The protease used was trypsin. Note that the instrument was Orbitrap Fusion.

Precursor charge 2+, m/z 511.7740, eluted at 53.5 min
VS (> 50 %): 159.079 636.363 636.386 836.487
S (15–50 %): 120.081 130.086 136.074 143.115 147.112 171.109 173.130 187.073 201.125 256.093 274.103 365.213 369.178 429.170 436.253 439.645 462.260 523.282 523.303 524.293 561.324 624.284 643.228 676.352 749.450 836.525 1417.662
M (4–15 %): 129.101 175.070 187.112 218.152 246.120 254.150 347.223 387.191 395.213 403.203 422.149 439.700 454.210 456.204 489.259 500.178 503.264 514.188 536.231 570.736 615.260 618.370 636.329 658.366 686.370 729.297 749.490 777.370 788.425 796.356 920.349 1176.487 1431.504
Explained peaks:
147.112 y1 +K
218.152 y2 +A
365.213 y3 +F
436.253 y4 +A
523.282 y5 +S
636.363 y6 +L
749.450 y7 +L
836.487 y8 +S
187.073 b2 +DA
274.103 b3 +S
387.191 b4 +L
129.101 y1-H2O
130.086 y1-NH3
201.125 y2-NH3
618.370 y6-H2O
256.093 b3-H2O
369.178 b4-H2O
159.079 a2
503.264 precursor-NH3(2+)
120.081 Imm-F
Plausible peptides:
1. DASLLSAFAK [99%]
Elemental formula: C46H75N11O15 | Precursor error: -10.7 ppm | Cleavages seen: 8 of 9 | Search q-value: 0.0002 | Order not shown by the fragments: D1-A2